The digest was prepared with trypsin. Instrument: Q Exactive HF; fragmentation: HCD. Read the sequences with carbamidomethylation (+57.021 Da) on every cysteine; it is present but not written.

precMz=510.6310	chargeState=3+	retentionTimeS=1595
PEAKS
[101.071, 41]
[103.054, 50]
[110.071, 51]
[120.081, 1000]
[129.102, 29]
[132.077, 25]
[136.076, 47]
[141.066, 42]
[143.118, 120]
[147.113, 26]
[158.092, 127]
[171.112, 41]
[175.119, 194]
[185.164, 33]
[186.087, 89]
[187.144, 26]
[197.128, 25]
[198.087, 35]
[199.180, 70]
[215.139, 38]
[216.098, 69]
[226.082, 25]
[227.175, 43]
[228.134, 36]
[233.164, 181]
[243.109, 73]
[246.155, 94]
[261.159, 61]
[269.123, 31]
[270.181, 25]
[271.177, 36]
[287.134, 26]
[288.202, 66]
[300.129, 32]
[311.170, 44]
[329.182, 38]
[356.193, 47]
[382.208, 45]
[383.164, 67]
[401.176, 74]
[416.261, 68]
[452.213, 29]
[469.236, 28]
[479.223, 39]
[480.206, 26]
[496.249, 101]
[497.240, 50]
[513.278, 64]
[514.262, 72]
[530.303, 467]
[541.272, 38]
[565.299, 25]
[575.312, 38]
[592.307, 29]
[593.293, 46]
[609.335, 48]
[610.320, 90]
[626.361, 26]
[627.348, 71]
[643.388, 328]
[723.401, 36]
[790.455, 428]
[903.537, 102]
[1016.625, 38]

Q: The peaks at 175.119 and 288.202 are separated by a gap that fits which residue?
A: Measured gap 113.083 versus residue mass 113.084: a match to leucine or isoleucine (L/I).

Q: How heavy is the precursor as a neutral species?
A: Using (m/z − 1.00728) × 3, the mass is 1528.871 Da.

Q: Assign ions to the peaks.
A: y1 (175.119), y2 (288.202), y3 (416.261), y4 (530.303), y5 (643.388), y6 (790.455), y7 (903.537), y8 (1016.625), b2 (186.087), b3 (300.129), b4 (401.176), b5 (514.262), b6 (627.348), y2-NH3 (271.177), y4-NH3 (513.278), y5-NH3 (626.361), b4-H2O (383.164), b5-H2O (496.249), b5-NH3 (497.240), b6-H2O (609.335), b6-NH3 (610.320), b7-NH3 (723.401), a2 (158.092), internal-TL-CO (187.144), internal-TL-H2O (197.128), internal-NT-H2O (198.087), internal-LL-CO (199.180), internal-TL (215.139), internal-NT (216.098), internal-LL (227.175), internal-IN (228.134), internal-IF-CO (233.164), internal-NQ (243.109), internal-IF (261.159), internal-ANT-H2O (269.123), internal-ANT (287.134), internal-NTL-H2O (311.170), internal-NTL (329.182), internal-INQ (356.193), imm Q (101.071), imm F (120.081)

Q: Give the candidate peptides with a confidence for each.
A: NANTLLIFINQIR, probability 99%

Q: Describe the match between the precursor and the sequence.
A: We calculate m/z 510.6315, so the error is -0.9 ppm.

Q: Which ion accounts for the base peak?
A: For m/z 120.081, the assignment is imm F: the immonium ion of phenylalanine.

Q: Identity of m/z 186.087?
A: The peak at m/z 186.087 is the ion b2, which here means the first 2 residues (NA), charge 1+.

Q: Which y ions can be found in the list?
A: y1, y2, y3, y4, y5, y6, y7 and y8.